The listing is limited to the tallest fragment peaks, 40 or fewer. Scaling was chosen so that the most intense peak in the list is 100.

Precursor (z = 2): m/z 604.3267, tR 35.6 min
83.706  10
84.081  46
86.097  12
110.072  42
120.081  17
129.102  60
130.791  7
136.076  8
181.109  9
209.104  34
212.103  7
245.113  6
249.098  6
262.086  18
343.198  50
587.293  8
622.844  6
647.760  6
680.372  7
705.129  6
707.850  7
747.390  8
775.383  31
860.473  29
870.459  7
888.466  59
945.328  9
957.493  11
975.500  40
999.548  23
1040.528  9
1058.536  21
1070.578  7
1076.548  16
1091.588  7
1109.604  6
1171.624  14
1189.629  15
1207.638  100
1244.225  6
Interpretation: HAKATEHLSTL
Conf.: 99%
PTMs: none | Elemental formula: C52H86N16O17 | Calculated monoisotopic mass: 1206.6357 Da | Precursor mass error: +2.6 ppm | Share of listed intensity explained: 63% | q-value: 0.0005 | Residues the ladder does not order: K3-H7
Annotation: imm(K-NH3) = 84.081; imm(L/I) = 86.097; imm(H) = 110.072; a2 = 181.109; b2 = 209.104; a7 = 747.390; b7 = 775.383; a8 = 860.473; b8-H2O = 870.459; b8 = 888.466; b9-H2O = 957.493; b9 = 975.500; y9 = 999.548; b10-H2O = 1058.536; y10 = 1070.578; b10 = 1076.548; prec = 1207.638

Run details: Taxonomy: Homo sapiens. The sample: material: lung tumor tissue; clinical group: non-small cell lung carcinoma; extract: MHC class I immunoprecipitation (W6/32), eluted peptides. No protease step here; the peptides were measured undigested. Note that the instrument was orbitrap.